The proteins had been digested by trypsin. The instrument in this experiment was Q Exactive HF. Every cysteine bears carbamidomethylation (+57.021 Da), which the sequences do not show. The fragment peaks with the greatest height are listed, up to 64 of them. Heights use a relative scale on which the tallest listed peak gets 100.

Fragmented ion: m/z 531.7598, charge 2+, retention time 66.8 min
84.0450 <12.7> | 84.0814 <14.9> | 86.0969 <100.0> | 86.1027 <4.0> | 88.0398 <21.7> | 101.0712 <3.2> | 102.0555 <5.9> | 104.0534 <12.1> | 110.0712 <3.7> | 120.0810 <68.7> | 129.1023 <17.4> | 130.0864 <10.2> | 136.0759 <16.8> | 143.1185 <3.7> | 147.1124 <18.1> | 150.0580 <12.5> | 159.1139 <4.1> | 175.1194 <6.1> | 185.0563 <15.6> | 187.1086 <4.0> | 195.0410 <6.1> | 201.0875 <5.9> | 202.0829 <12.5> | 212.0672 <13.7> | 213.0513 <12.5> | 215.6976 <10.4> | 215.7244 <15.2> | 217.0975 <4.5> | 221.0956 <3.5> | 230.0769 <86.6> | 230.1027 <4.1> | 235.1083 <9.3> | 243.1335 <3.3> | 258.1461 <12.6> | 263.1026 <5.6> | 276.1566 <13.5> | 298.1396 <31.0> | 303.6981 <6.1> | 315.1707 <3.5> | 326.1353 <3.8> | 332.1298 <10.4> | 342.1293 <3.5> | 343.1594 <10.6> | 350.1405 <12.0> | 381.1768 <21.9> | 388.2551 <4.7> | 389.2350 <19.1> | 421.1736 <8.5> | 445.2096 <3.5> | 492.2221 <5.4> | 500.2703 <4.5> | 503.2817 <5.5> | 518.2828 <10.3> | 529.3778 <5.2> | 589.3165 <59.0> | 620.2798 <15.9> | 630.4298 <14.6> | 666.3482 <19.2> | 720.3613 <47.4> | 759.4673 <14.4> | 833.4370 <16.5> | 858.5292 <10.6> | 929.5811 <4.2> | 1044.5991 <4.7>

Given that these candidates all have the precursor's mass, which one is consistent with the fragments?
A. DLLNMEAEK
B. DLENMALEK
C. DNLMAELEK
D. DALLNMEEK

Option: C; peptide: DNLMAELEK. Series b and y, matched ions: 2 for A, 3 for B, 9 for C and 2 for D.

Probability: 99%
Marked peaks: imm. L/I (86.0969), b(2) (230.0769), y(5) (589.3165), y(6) (720.3613), a(1) (88.0398), y(3) (389.2350), y(1) (147.1124), y(1)-H2O (129.1023), y(7) (833.4370), imm. K-NH3 (84.0814), b(2)-H2O (212.0672), y(2) (276.1566), imm. E-H2O (84.0450), y(2)-H2O (258.1461), b(2)-NH3 (213.0513), a(2) (202.0829), imm. M (104.0534), b(3) (343.1594), y(4) (518.2828), y(1)-NH3 (130.0864), imm. E (102.0555), int. AE (201.0875), y(4)-H2O (500.2703), b(3)-NH3 (326.1353), a(3) (315.1707), int. LMAE (445.2096), int. EL (243.1335)